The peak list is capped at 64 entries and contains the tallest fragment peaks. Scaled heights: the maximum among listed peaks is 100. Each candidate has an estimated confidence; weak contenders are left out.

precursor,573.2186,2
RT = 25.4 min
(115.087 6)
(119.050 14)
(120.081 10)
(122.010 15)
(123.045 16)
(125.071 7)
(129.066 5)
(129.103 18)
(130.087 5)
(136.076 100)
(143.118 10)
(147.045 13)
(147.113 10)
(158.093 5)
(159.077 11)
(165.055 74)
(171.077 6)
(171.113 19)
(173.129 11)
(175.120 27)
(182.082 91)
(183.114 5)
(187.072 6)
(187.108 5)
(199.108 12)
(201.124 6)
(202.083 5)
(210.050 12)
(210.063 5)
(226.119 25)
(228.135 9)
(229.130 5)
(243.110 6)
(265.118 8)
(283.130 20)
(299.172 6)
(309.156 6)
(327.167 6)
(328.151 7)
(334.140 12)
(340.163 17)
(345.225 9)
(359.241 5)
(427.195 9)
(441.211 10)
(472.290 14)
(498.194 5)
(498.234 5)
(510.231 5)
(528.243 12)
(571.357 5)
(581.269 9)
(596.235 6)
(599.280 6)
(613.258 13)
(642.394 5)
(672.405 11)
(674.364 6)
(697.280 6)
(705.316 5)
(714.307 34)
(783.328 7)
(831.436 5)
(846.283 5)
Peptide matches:
- TPQNSADC[+45.9877]TY, probability 0.99
Mods: methylthio (MMTS) blocking on C8; Theoretical neutral mass: 1144.4165 Da; Precursor mass error: +5.4 ppm; Intensity explained: 53%; Bonds covered: 8 of 9; Measured neutral mass: 1144.423 Da; Peptide ends: one end was not made by the enzyme
Peak identities:
  136.076 Imm-Y
  159.077 SA internal
  171.113 a2
  182.082 y1
  187.072 AD internal
  199.108 b2
  202.083 NS internal
  226.119 PQ internal
  243.110 QN internal
  265.118 y2-H2O
  283.130 y2
  299.172 a3
  309.156 b3-H2O
  327.167 b3
  340.163 PQN internal
  427.195 PQNS internal
  441.211 b4
  498.234 PQNSA internal
  510.231 b5-H2O
  528.243 b5
  581.269 b6-H2O
  599.280 b6
  613.258 PQNSAD internal
  697.280 b7-NH3
  714.307 b7
  846.283 b8-NH3

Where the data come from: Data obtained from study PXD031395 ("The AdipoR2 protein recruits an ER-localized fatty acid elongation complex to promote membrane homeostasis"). Species in the dataset: Caenorhabditis elegans and Homo sapiens. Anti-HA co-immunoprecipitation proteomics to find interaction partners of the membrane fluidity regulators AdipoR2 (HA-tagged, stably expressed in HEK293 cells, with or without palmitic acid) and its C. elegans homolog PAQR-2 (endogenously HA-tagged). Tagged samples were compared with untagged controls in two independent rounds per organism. Conditions of this sample: strain: HEK293; material: cells; genotype: HA::AdipoR2 stable expression; extract: anti-HA immunoprecipitate; method: Q Exactive HF, HCD. Protease used: trypsin. The data were collected using HCD fragmentation.